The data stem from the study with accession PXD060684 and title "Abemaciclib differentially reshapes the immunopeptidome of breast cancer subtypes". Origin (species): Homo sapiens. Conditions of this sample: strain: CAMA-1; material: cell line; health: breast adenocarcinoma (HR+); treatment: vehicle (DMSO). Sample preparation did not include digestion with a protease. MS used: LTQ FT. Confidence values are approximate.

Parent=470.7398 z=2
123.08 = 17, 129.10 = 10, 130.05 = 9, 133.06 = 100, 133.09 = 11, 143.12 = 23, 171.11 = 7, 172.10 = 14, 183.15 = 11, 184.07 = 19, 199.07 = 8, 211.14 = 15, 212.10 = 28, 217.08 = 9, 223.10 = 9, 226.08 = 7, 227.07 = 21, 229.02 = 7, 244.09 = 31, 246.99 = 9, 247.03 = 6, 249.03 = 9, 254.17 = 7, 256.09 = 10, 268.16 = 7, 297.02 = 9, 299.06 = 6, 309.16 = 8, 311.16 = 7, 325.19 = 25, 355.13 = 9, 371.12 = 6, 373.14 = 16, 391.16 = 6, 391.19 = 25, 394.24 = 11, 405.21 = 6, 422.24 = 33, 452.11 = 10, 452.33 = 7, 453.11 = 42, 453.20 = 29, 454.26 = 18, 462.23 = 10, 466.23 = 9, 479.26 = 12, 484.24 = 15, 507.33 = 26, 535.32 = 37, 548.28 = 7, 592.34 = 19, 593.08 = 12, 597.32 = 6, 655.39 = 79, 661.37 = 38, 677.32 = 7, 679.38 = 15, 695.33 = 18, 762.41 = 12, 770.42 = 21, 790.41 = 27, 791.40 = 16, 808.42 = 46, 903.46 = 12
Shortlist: {"IPNPIGSEN": 0.95, "PINPIGSEN": 0.05}
The peaks leave doubt about the order of one residue pair.
Monoisotopic mass: 939.4662 Da
Precursor mass error: -1.2 ppm
Protein match: Alpha-S1-casein (CSN1S1, P02662)
Precursor neutral mass: 939.465 Da
Residues the ladder does not order: I1-P2
Marked peaks (top candidate):
mz,ion
133.06,y1 +N
211.14,b2 +IP
325.19,b3 +N
422.24,b4 +P
535.32,b5 +I
592.34,b6 +G
679.38,b7 +S
808.42,b8 +E
244.09,y2-H2O
405.21,b4-NH3
661.37,b7-H2O
790.41,b8-H2O
183.15,a2
394.24,a4
507.33,a5
268.16,PIG internal
309.16,PNP internal
479.26,PNPIG internal
484.24,PIGSE internal